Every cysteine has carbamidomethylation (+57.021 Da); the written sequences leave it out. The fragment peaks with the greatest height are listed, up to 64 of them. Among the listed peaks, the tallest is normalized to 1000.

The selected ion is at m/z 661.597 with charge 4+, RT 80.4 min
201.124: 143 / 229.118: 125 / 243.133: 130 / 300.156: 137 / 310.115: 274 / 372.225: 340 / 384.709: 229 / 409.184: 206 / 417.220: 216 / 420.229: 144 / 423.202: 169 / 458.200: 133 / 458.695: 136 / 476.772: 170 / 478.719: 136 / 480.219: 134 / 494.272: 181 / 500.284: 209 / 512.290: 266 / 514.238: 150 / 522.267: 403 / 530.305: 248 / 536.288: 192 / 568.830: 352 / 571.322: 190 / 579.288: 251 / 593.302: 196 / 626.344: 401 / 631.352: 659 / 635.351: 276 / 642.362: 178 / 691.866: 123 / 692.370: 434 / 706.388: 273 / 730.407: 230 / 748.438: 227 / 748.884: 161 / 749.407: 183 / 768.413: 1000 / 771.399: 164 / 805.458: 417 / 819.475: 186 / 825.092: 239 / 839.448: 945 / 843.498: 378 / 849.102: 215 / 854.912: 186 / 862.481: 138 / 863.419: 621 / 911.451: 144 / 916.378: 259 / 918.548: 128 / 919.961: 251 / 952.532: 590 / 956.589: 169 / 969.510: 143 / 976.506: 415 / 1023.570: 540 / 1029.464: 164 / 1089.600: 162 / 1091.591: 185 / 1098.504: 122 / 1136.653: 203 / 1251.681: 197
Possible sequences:
#1 VAVGDHILLGGDNMDLALAHTLNQR (very strong, 99%)
Modifications: none; Elemental formula: C113H187N35O36S; Calculated monoisotopic mass: 2642.3599 Da; Cleavages seen: 16 of 24; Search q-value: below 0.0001; Protein match: Heat shock protein 70 family protein (MXAN_5322, Q1D1K1); Protein positions: 252-276; Observed mass: 2642.359 Da; Order not fixed by the main ion series: V1-A2, V3-H6, G10-D12, N23-R25
Peaks accounted for:
417.220  y3
530.305  y4
631.352  y5
768.413  y6
384.709  y6++
839.448  y7
420.229  y7++
952.532  y8
476.772  y8++
1023.570  y9
512.290  y9++
1136.653  y10
568.830  y10++
1251.681  y11
626.344  y11++
691.866  y12++
748.884  y13++
863.419  y16++
919.961  y17++
976.506  y18++
825.092  y23+++
579.288  b6
692.370  b7
805.458  b8
918.548  b9
854.912  y16-NH3++
911.451  y17-NH3++
201.124  internal DL-CO
229.118  internal DL
300.156  internal DLA
310.115  internal GDH
409.184  internal VGDH
423.202  internal GDHI
Apparently also in the isolation window: THEYEQQLIIEEAILR/3 at m/z 662.35, with y6 730.407, y7 843.498, b7 916.378, b8 1029.464

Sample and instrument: The sample material stems from Myxococcus xanthus DK 1622. Sample conditions: strain: DK1622 derivative. Digestion: trypsin. The peptides were measured on Q Exactive.